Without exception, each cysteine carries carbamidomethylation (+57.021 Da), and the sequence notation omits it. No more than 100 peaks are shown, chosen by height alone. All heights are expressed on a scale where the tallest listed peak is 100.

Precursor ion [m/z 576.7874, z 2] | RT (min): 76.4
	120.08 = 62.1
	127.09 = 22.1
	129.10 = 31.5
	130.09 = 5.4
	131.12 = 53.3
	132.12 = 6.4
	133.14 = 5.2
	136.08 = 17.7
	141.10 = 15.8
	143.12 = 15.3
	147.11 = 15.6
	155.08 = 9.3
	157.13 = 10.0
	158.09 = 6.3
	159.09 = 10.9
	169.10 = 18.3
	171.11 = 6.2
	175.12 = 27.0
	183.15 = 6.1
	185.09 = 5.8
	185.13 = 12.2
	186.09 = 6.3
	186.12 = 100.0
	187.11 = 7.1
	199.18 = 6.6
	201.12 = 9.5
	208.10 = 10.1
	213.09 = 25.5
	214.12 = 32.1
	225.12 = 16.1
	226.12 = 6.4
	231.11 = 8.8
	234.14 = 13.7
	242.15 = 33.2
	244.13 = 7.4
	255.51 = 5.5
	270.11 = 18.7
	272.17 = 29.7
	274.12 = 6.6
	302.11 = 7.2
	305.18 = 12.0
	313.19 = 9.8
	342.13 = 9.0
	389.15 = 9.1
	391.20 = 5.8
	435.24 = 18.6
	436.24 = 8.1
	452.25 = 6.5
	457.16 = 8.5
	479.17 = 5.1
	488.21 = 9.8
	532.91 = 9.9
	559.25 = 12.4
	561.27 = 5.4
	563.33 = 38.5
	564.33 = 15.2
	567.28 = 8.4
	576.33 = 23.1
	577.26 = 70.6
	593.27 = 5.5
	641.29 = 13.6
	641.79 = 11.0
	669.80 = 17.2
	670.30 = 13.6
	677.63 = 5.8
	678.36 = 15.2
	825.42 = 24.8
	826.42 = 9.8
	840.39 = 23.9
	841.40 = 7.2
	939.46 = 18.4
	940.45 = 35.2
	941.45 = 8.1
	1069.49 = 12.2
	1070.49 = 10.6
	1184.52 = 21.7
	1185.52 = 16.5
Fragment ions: 147.11 is y1 +K, 234.14 is y2 +S, 305.18 is y3 +A, 452.25 is y4 +F, 567.28 is y5 +D, 840.39 is y7 +SW, 939.46 is y8 +V, 214.12 is b2 +NV, 313.19 is b3 +V, 129.10 is y1-H2O, 130.09 is y1-NH3, 186.12 is a2, 389.15 is int. SWD, 488.21 is int. VSWD, 120.08 is F immonium, 159.09 is W immonium, 841.40 is y7 iso1
Candidates, best first:
1) NVVSWDFASK: 99%
Formula: C53H77N13O16
Calculated monoisotopic mass: 1151.5611 Da
Intensity explained: 30%
Cleavages seen: 7 of 9
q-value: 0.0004
Protein: Superoxide dismutase (sodB, Q1LR01)
Protein positions: 180-189
Protein's organism: Cupriavidus metallidurans
Precursor neutral mass: 1151.560 Da

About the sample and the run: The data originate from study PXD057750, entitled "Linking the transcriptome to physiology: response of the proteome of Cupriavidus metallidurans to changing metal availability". organism=Cupriavidus metallidurans CH34. Recorded for this sample: medium: Tris-buffered mineral salt medium with sodium gluconate. enzyme=trypsin. MS/MS on Orbitrap Exploris 480, fragmentation by HCD.